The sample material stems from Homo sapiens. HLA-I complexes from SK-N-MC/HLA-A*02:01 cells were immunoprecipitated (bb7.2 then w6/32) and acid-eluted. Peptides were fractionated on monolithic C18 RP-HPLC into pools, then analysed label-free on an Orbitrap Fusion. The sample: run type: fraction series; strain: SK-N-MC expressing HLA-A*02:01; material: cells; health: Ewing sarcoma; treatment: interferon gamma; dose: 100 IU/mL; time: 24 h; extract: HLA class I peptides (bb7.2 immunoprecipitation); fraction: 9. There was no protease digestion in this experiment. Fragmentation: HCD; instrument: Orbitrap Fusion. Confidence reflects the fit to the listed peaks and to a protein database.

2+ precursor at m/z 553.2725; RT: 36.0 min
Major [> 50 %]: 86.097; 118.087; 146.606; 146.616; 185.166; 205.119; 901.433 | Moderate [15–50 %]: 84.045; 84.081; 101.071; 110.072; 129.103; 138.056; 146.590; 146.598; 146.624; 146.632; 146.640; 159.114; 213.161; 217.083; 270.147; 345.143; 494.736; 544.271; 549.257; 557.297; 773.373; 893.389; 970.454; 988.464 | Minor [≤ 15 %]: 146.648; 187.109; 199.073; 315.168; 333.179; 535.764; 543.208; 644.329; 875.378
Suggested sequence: VISEQSEQSV (confidence 99%)
PTMs: none
Theoretical neutral mass: 1104.5299 Da
Precursor mass error: +0.5 ppm
Protein match: Protein SON (SON, P18583)
Protein's organism: Homo sapiens
Precursor neutral mass: 1104.530 Da
Order not fixed by the main ion series: V1-I2, S3-Q5
Fragment assignments: 205.119 -> y2, 86.097 -> Imm-L/I, 185.166 -> a2, 901.433 -> b8, 118.087 -> y1, 213.161 -> b2, 544.271 -> prec-H2O^2, 101.071 -> Imm-Q, 345.143 -> internal-SEQ, 988.464 -> b9, 84.045 -> Imm-E-H2O, 557.297 -> b5, 217.083 -> internal-SE, 970.454 -> b9-H2O, 773.373 -> b7, 893.389 -> y8, 549.257 -> y5, 644.329 -> b6, 333.179 -> y3, 875.378 -> y8-H2O, 315.168 -> y3-H2O, 187.109 -> y2-H2O, 199.073 -> internal-SE-H2O